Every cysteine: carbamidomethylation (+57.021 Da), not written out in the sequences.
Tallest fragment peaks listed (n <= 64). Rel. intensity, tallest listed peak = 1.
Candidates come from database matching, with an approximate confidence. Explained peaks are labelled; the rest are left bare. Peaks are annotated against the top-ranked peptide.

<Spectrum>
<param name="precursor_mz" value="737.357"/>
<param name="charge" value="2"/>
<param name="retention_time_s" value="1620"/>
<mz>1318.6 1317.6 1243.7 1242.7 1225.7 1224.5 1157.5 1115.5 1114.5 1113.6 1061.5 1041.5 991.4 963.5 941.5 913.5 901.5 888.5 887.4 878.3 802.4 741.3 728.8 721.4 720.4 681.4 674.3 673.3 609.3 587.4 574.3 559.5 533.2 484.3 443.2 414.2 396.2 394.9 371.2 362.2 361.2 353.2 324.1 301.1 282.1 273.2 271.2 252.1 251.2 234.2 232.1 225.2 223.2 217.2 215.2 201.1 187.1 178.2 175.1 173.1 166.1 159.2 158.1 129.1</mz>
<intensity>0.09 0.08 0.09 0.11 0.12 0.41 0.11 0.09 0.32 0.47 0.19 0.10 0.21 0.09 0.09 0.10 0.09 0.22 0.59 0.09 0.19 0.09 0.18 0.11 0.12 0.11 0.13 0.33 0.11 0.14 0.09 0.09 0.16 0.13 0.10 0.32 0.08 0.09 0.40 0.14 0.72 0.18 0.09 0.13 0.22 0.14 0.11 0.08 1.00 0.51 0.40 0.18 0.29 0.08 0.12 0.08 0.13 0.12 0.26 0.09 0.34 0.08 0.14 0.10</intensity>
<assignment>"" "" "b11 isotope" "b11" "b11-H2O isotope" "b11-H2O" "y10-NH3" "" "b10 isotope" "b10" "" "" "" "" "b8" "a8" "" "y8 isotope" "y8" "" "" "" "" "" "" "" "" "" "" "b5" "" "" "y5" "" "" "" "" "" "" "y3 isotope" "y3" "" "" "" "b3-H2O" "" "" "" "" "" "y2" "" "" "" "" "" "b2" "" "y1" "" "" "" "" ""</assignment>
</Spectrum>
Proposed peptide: VSLMRPQEGDEGR
Certainty: 0.99
Chemical formula: C59H100N20O22S | Calculated mass: 1472.7042 Da | Explained intensity: 39% | Bond coverage: 6 of 12 | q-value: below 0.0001 | Protein match: Isoform 4 of Anthrax toxin receptor 2 (ANTXR2, P58335-4) | Protein's organism: Homo sapiens | Measured neutral mass: 1472.699 Da | Order not fixed by the main ion series: V1-S2, L3-R5, P6-E8, G9-D10

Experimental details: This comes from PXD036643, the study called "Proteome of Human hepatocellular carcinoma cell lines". The sample originates from Homo sapiens. Experimental condition: run type: fraction series; strain: HCCLM3; material: cultured cells; health: hepatocellular carcinoma; medium: DMEM with 10% fetal bovine serum; extract: whole-cell lysate tryptic peptides, high-pH reversed-phase fractionated; fraction: 2. enzyme=trypsin. Mass spectrometer: Q Exactive HF. Fragmentation method: HCD. Expect fragment mass errors of up to 0.5 m/z.